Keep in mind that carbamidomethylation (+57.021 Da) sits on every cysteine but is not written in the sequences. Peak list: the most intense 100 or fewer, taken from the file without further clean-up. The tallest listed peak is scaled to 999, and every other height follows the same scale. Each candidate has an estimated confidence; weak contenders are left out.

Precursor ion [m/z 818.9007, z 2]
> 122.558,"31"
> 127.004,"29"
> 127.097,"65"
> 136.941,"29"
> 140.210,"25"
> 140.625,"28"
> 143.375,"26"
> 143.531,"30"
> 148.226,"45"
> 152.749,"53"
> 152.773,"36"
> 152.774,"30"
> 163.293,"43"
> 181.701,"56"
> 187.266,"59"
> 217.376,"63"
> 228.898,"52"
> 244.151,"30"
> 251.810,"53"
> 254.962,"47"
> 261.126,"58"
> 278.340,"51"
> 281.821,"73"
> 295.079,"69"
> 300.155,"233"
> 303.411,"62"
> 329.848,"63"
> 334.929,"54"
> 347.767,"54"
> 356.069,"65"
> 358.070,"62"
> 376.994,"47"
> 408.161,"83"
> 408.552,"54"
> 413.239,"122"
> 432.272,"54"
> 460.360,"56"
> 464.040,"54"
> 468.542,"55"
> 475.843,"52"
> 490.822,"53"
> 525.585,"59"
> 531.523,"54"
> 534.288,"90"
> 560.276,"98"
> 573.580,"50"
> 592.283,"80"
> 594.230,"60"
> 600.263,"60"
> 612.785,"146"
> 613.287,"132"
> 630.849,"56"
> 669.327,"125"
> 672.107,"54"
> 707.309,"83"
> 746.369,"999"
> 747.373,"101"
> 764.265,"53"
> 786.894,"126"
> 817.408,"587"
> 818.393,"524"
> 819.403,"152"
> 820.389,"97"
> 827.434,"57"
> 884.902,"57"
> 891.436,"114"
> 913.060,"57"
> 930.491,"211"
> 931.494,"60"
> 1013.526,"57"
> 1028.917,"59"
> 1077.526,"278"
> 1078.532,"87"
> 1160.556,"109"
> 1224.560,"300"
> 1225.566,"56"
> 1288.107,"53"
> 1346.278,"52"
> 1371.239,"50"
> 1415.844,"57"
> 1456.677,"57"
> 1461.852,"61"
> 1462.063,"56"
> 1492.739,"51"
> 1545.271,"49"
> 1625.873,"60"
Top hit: ADIIM[Oxidation]M[Oxidation]LAPDTSQAK (45%) or ADLIM[Oxidation]M[Oxidation]LAPDTSQAK (45%)
Observed mass: 1635.787 Da
Peaks accounted for for the first candidate: {"534.288": "y5", "746.369": "y7", "930.491": "y9", "1077.526": "y10", "1224.560": "y11", "612.785": "y11++", "669.327": "y12++", "300.155": "b3", "413.239": "b4", "560.276": "b5", "707.309": "b6", "891.436": "b8", "1013.526": "y10-CH4SO", "1160.556": "y11-CH4SO", "827.434": "b8-CH4SO", "261.126": "int(IM[Oxidation])", "295.079": "int(M[Oxidation]M[Oxidation])", "408.161": "int(IM[Oxidation]M[Oxidation])", "600.263": "int(PDTSQA)", "613.287": "y11++ isotope", "747.373": "y7 isotope", "931.494": "y9 isotope", "1078.532": "y10 isotope", "1225.566": "y11 isotope"}

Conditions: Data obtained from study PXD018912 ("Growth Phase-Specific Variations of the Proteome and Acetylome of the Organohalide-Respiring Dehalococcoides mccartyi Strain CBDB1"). The sample derives from Dehalococcoides mccartyi CBDB1. Sample conditions: strain: CBDB1; material: cells; medium: carbonate-buffered synthetic medium with acetate, hydrogen and 1,2,3-trichlorobenzene. Digestion was done with trypsin.